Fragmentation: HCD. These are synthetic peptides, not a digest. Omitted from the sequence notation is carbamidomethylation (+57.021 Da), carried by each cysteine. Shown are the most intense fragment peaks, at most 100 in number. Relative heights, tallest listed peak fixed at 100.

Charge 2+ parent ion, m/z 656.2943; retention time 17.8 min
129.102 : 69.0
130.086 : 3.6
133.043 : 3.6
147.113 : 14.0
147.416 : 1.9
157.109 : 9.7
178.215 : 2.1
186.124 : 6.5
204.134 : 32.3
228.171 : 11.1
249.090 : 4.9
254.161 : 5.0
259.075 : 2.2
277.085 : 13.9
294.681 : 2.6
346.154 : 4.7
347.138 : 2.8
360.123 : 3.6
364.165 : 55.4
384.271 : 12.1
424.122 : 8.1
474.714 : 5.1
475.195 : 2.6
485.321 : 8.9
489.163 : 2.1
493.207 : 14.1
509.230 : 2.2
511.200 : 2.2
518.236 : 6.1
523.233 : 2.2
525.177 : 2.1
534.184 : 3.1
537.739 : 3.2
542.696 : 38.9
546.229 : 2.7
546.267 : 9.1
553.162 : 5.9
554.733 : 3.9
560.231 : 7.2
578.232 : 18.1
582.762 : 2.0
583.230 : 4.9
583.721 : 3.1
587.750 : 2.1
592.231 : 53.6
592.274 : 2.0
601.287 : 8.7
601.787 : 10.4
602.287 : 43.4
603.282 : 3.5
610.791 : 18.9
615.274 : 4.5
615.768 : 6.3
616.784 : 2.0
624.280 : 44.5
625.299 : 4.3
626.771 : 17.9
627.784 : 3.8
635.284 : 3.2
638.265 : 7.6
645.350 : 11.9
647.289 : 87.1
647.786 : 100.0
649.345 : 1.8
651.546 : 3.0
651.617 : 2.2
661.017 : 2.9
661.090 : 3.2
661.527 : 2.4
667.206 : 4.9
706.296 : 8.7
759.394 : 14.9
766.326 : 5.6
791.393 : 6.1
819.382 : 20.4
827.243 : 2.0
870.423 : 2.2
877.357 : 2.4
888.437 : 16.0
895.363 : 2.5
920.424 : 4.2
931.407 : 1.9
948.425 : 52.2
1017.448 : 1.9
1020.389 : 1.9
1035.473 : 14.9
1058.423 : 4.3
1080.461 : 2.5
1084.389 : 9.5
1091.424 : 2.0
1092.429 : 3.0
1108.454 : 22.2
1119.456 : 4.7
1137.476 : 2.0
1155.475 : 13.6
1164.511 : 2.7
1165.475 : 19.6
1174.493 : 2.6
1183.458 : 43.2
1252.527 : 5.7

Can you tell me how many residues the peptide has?
It contains 10 residues.

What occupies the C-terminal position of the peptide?
Lysine, written K.

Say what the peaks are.
y1	147.113
y2	204.134
y3	364.165
y4	493.207
y6	766.326
y7	895.363
y8	1058.423
y9	1155.475
b2	254.161
b4	546.267
b5	706.296
b6	819.382
b7	948.425
b7^2+	474.714
b8	1108.454
b8^2+	554.733
b9	1165.475
y1-H2O	129.102
y1-NH3	130.086
y2-H2O	186.124
y3-H2O	346.154
y3-NH3	347.138
y4-H2O	475.195
y7-H2O	877.357
y9-H2O	1137.476
b8-NH3	1091.424
a7	920.424
a8	1080.461
p-H2O^2+	647.289
p-NH3^2+	647.786
imm(C(cam))	133.043

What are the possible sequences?
* RPYECIECGK (prob. 0.99)

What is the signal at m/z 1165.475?
You are looking at b9 at m/z 1165.475, which corresponds to the first 9 residues (RPYECIECG), charge 1+.

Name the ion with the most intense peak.
The peak at m/z 647.786 is the ion p-NH3^2+, which here means the whole peptide after loss of ammonia.

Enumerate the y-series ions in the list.
y1, y2, y3, y4, y6, y7, y8 and y9.